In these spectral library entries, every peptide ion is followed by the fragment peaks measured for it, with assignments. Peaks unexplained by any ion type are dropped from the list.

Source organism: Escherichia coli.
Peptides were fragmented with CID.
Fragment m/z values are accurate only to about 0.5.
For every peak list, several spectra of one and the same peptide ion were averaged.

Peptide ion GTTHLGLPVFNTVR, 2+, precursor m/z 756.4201
[397.00,54] b4
[482.30,39] a5
[492.20,108] b5-H2O
[510.30,271] b5
[511.20,66] b5 13C
[567.20,78] b6
[626.80,196] y11^2
[636.30,88] y5
[662.30,177] b7-H2O
[677.40,115] y12^2
[832.30,999] y7
[833.40,493] y7 13C
[876.50,58] b9
[1002.50,702] y9
[1003.50,380] y9 13C
[1115.60,531] y10
Chance of being right: 0.99

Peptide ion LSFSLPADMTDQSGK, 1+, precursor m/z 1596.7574
[635.20,96] y6
[748.40,117] y7-H2O
[766.50,414] y7
[881.50,110] y8
[1049.40,999] y10
[1162.80,150] y11
[1396.60,126] y13
[1450.80,71] b14
Chance of being right: 0.99